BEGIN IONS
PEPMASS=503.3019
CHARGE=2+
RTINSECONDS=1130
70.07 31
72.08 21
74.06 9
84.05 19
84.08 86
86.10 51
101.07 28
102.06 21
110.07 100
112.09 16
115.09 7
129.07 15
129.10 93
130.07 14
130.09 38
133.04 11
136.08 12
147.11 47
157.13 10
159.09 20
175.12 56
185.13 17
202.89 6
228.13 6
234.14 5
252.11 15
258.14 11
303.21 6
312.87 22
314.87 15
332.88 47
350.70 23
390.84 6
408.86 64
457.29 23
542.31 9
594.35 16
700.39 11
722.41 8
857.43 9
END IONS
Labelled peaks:
* 175.12 = y1+
* 457.29 = y4+
* 594.35 = y5+
* 722.41 = y6+
* 185.13 = b2+
* 157.13 = a2+
* 70.07 = immonium P
* 72.08 = immonium V
* 84.05 = immonium Q-NH3
* 84.08 = immonium K-NH3
* 86.10 = immonium L/I
* 101.07 = immonium Q
* 110.07 = immonium H
* 112.09 = immonium R-NH3
Matches:
#1 IAVQHPGKR (confidence 99%)
PTMs: none; Formula: C44H76N16O11; Calculated mass: 1004.5879 Da; Bonds covered: 5 of 8; Measured neutral mass: 1004.589 Da; Order taken from the database: I1-A2, P6-K8

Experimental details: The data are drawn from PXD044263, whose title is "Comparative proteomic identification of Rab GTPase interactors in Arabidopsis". Sample source (organism): Arabidopsis thaliana. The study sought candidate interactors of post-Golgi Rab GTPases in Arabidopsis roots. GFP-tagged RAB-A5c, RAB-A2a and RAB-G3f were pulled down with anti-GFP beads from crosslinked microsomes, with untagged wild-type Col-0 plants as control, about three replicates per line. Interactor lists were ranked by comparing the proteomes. Recorded for this sample: strain: Col-0; material: roots; treatment: naphthyl acetic acid; dose: 5 µM; time: 3 days after treatment (17 days growth); medium: 0.3x Murashige and Skoog, 1% sucrose, liquid; extract: anti-GFP co-immunoprecipitation of crosslinked microsomes. Cleavage enzyme: trypsin. The instrument in this experiment was Q Exactive.